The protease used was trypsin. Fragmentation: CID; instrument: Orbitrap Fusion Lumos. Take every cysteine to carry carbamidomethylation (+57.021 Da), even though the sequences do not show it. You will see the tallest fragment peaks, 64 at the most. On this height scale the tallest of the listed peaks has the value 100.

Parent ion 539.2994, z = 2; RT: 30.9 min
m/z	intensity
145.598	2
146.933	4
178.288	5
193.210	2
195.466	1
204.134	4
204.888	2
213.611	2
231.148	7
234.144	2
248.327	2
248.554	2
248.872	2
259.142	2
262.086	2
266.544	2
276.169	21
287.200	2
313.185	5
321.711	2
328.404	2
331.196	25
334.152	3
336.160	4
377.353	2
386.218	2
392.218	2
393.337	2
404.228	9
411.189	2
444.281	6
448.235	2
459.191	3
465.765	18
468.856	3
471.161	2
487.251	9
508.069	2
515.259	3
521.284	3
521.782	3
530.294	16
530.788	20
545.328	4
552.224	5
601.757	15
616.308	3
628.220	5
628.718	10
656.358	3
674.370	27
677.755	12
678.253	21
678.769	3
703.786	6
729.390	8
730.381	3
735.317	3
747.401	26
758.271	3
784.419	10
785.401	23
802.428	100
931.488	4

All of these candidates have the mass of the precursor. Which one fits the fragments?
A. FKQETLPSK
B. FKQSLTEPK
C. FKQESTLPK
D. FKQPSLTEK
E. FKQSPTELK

Option: A; peptide: FKQETLPSK.

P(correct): 0.99
Peak labels: 802.428 y_7, 674.370 y_6, 747.401 b_6, 331.196 y_3, 785.401 y_7-NH3, 276.169 b_2, 530.788 prec-NH3^2+, 465.765 y_8^2+, 530.294 prec-H2O^2+, 784.419 y_7-H2O, 404.228 b_3, 487.251 internal KQET, 729.390 b_6-H2O, 444.281 y_4, 313.185 y_3-H2O, 931.488 b_8, 545.328 y_5, 656.358 y_6-H2O, 515.259 b_4-H2O, 730.381 b_6-NH3, 616.308 b_5-H2O, 259.142 b_2-NH3, 234.144 y_2, 386.218 b_3-H2O